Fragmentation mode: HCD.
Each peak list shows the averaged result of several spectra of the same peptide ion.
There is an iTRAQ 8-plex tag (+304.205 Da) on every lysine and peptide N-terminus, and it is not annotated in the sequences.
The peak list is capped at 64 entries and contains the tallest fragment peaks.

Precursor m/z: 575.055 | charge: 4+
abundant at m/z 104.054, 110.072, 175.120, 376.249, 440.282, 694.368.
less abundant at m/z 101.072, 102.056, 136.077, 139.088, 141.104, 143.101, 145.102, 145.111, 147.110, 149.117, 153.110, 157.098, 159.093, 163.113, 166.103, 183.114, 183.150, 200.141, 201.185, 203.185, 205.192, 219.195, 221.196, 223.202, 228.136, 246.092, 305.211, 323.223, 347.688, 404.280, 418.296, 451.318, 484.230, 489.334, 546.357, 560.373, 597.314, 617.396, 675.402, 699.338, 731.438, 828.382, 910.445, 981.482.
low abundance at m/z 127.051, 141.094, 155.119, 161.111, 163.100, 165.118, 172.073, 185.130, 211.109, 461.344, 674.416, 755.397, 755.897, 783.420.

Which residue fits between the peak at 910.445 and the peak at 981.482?
The separation is 71.037, consistent with alanine (A) at residue mass 71.037.

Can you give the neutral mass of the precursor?
The m/z less the proton mass (1.00728), all multiplied by 4, is 2296.191 Da.

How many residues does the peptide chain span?
It contains 19 residues.

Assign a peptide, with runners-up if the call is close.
{"ALAGNMNINLASEPIGHDR": 0.99}

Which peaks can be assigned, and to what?
376.25 b1 | 110.07 immonium H | 694.37 y6 | 175.12 y1 | 104.05 immonium M | 489.33 b2 | 731.44 b5 | 305.21 whole tag | 910.45 y8 | 102.06 immonium E | 484.23 y4 | 981.48 y9 | 617.40 b4 | 560.37 b3 | 347.69 y6^2+ | 597.31 y5 | 461.34 a2

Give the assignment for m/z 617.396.
The peak at m/z 617.396 is the ion b4, which here means the first 4 residues (ALAG), charge 1+.

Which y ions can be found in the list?
y1, y4, y5, y6, y8 and y9.